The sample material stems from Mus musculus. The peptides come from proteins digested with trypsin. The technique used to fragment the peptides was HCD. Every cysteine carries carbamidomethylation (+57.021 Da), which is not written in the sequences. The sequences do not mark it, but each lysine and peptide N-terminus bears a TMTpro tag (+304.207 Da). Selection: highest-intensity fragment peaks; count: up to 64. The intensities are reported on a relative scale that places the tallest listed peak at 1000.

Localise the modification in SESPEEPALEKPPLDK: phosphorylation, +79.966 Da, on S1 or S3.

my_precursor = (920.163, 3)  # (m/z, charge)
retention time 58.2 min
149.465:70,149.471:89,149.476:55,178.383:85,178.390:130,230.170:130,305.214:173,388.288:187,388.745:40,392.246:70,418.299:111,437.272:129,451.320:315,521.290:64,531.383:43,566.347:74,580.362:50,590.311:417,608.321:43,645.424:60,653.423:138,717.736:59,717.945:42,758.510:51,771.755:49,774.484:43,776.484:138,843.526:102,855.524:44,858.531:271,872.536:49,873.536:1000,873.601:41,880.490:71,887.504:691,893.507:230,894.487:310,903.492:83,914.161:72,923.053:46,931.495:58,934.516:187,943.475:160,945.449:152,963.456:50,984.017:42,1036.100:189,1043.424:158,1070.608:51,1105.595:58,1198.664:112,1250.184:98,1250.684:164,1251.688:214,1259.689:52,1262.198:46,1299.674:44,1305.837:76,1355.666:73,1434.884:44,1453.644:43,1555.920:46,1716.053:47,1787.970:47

The ions b1 at 392.246 and b2 at 521.290 fit S3 and not S1. site: S3 | peptide: SES(+79.97)PEEPALEKPPLDK.

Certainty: confident, 99%
Labelled peaks: whole tag = 305.214, y4^2 = 388.745, b1 = 392.246, y5^2 = 437.272, y1 = 451.320, b2 = 521.290, y2 = 566.347, b3-H3PO4 = 590.311, y6^2 = 653.423, y7^2 = 717.945, y8^2 = 774.484, y4 = 776.484, internal-PALEK = 843.526, y5-H2O = 855.524, y10^2 = 858.531, y5 = 873.536, parent-H3PO4^3 = 887.504, b11-H3PO4^2 = 894.487, parent-H2O^3 = 914.161, y11^2 = 923.053, b11^2 = 943.475, b6-H3PO4 = 945.449, y13^2 = 1036.100, b6 = 1043.424, y14-H3PO4^2 = 1070.608, b15-H3PO4^2 = 1105.595, y6 = 1305.837, b10-H3PO4 = 1355.666, y7 = 1434.884, b10 = 1453.644, y10 = 1716.053, b11-H3PO4 = 1787.970